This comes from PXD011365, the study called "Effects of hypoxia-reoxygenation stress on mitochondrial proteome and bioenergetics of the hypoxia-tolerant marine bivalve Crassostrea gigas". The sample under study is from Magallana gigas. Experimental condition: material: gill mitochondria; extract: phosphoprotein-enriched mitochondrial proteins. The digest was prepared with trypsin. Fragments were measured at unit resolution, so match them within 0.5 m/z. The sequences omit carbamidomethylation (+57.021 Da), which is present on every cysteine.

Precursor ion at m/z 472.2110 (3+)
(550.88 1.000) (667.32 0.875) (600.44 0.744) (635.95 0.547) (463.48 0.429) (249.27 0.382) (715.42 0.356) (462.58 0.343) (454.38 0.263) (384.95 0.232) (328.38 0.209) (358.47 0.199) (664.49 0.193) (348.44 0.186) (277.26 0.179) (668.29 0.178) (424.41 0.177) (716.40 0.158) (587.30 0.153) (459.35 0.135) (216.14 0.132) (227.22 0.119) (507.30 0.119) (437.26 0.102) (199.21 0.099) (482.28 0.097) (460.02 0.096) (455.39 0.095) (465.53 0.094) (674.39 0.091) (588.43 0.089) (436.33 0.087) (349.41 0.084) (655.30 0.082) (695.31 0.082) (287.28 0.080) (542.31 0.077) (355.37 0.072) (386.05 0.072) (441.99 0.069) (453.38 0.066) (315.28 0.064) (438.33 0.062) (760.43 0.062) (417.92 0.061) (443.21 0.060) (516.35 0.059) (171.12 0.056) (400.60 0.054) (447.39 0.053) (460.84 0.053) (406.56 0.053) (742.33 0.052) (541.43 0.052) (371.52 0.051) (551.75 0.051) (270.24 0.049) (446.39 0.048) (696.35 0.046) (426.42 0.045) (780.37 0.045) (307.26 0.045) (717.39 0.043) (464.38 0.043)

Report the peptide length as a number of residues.
Length: 13 residues.

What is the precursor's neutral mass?
Using (m/z − 1.00728) × 3, the mass is 1413.611 Da.

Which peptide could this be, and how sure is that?
* SGAVCGLDPNHCK | 99%

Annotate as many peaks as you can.
550.88: y9++, 600.44: y10++, 635.95: y11++, 328.38: y5++, 664.49: y12++, 424.41: y11+++, 216.14: b3, 655.30: y5, 315.28: b4, 760.43: b8, 742.33: b8-H2O, 307.26: y2

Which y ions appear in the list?
y2, y5, y9, y10, y11 and y12.

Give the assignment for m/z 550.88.
The ion observed at m/z 550.88 is y9++. It represents the last 9 residues (CGLDPNHCK), charge 2+.

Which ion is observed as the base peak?
The signal at m/z 550.88 corresponds to y9++, namely the last 9 residues (CGLDPNHCK), charge 2+.